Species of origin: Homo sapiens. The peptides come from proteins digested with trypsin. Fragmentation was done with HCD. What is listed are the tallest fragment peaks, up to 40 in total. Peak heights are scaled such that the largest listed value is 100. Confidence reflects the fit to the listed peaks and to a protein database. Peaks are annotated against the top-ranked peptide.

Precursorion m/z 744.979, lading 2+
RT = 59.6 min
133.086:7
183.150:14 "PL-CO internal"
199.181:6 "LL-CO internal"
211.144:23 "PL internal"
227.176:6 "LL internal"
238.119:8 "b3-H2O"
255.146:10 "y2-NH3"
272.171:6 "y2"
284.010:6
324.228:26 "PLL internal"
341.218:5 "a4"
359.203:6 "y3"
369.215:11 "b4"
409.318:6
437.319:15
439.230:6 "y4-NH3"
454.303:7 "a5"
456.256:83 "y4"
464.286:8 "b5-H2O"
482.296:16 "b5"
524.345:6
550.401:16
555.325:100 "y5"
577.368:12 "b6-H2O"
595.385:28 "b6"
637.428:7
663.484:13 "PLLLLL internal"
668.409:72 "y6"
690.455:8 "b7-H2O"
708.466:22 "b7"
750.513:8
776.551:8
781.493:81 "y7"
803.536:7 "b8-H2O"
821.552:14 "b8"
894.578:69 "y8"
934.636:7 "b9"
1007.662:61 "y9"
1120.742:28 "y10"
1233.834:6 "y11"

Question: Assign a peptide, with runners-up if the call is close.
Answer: ASPLLLLLLVPSPR
Est. probability: 99%
Could also be: none in contention

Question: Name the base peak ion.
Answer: The ion at m/z 555.325 is y5, corresponding to the last 5 residues (VPSPR), charge 1+.

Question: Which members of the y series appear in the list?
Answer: y2, y3, y4, y5, y6, y7, y8, y9, y10 and y11.